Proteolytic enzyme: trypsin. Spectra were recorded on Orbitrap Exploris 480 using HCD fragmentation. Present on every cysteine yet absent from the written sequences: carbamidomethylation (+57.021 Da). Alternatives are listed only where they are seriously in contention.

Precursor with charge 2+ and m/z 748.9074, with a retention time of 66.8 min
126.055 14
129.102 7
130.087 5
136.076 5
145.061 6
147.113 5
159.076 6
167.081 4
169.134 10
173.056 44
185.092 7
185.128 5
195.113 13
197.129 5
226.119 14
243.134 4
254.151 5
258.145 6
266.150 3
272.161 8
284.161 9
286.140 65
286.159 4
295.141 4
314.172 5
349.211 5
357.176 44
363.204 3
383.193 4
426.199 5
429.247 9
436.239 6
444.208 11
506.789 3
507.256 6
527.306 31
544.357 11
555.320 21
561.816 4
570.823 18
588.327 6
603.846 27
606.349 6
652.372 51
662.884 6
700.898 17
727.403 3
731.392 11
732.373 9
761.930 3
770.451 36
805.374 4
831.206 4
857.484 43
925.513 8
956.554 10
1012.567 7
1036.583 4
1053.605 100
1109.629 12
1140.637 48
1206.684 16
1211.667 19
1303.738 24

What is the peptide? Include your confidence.
(carb)-ELASPVSPELRQK 90%

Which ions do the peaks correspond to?
y1-H2O 129.102; y1-NH3 130.087; a1 145.061; y1 147.113; internal AS 159.076; internal SP-H2O 167.081; internal PV-CO 169.134; b1 173.056; internal SP 185.092; internal LA 185.128; internal PV 197.129; internal EL 243.134; internal LAS-H2O 254.151; a2 258.145; internal SPV-H2O 266.150; internal LAS 272.161; internal SPV 284.161; b2 286.140; b3 357.176; b4-H2O 426.199; y7^2 429.247; b4 444.208; y9^2 527.306; y4 544.357; y10-H2O^2 561.816; y10^2 570.823; y12^2 662.884; y6 770.451; y7 857.484; y8 956.554; y9-NH3 1036.583; y9 1053.605; y10 1140.637; y11 1211.667

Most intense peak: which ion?
The peak at m/z 1053.605 is the ion y9, which here means the last 9 residues (PVSPELRQK), charge 1+.

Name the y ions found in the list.
y1, y4, y6, y7, y8, y9, y10, y11 and y12.

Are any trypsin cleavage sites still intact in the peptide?
1, C-terminal to R11.